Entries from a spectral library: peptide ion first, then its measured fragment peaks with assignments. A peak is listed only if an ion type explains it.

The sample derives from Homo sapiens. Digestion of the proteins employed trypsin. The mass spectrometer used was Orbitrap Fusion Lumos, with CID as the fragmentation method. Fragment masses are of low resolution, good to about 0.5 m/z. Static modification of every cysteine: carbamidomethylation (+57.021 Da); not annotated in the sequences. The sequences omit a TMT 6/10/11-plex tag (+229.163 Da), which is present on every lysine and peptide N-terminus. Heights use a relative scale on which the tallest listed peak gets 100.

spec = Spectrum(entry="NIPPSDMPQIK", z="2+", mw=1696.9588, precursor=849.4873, mz=[316.21, 344.22, 376.31, 429.36, 457.30, 458.35, 489.39, 617.41, 621.29, 714.54, 828.59, 841.28, 984.56, 1144.67, 1224.69, 1241.75], RelativeIntensity=[17, 67, 21, 44, 100, 36, 15, 14, 17, 29, 8, 23, 9, 9, 10, 89], annotation=["a1", "b1", "y1", "a2", "b2", "b2 isotope", "y2", "y3", "y9^2", "y4", "y5-17", "parent-17^2", "b7", "y8", "y9-17", "y9"])
Match confidence: 99%

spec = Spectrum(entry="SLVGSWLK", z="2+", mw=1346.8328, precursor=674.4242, mz=[289.32, 317.32, 376.41, 402.37, 412.38, 430.43, 489.49, 501.44, 529.49, 586.49, 645.55, 655.50, 656.52, 665.57, 762.63, 819.59, 831.62, 841.56, 859.60, 918.67, 972.64, 1031.79], RelativeIntensity=[6, 26, 49, 14, 7, 52, 31, 13, 58, 25, 11, 6, 10, 42, 20, 100, 8, 10, 24, 50, 32, 25], annotation=["a1", "b1", "y1", "a2", "b2-18", "b2", "y2", "a3", "b3", "b4", "a5", "b5-18", "b5-17", "parent-18^2", "y4", "y5", "a6", "b6-18", "b6", "y6", "b7", "y7"])
Match confidence: 99%

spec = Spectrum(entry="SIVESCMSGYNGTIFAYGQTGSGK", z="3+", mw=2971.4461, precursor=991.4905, mz=[433.37, 520.42, 577.38, 658.44, 678.51, 806.55, 808.63, 845.51, 856.30, 863.55, 864.57, 938.79, 974.25, 1026.65, 1027.65, 1036.64, 1055.94, 1084.32, 1097.64, 1123.61, 1218.41, 1244.73, 1245.69, 1270.98, 1343.73, 1728.83, 1729.79], RelativeIntensity=[13, 13, 46, 21, 40, 14, 12, 11, 100, 63, 21, 30, 56, 33, 12, 16, 29, 13, 17, 13, 20, 35, 25, 17, 22, 18, 22], annotation=["y2", "y3", "y4", "b4", "y5", "y6", "b13^2", "y7-18", "b14-18^2", "y7", "y7 isotope", "b15^2", "b16^2", "y8", "y8 isotope", "b7", "b17^2", "b18^2", "y9", "b8", "b21-18^2", "y10", "y10 isotope", "b22^2", "b10", "b14", "b14 isotope"])
Match confidence: 99%